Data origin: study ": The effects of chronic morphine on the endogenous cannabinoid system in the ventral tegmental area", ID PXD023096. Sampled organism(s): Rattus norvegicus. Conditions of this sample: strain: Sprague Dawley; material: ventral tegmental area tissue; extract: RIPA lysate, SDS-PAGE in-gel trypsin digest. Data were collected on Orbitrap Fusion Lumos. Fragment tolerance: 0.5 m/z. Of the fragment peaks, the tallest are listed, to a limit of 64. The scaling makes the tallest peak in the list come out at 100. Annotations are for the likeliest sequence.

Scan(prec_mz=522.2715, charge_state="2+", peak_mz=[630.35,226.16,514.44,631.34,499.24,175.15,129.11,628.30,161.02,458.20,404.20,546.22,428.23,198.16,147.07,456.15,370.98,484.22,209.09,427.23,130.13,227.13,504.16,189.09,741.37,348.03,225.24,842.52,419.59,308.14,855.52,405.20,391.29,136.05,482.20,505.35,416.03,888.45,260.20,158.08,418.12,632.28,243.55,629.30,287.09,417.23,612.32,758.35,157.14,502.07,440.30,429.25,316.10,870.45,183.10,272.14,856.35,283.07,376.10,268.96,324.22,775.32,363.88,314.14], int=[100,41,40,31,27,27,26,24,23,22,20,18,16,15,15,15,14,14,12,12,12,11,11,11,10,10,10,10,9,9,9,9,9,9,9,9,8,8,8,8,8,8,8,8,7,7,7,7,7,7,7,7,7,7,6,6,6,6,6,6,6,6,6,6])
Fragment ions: no assignments
Proposed peptide: unknown
Neutral mass: 1042.528 Da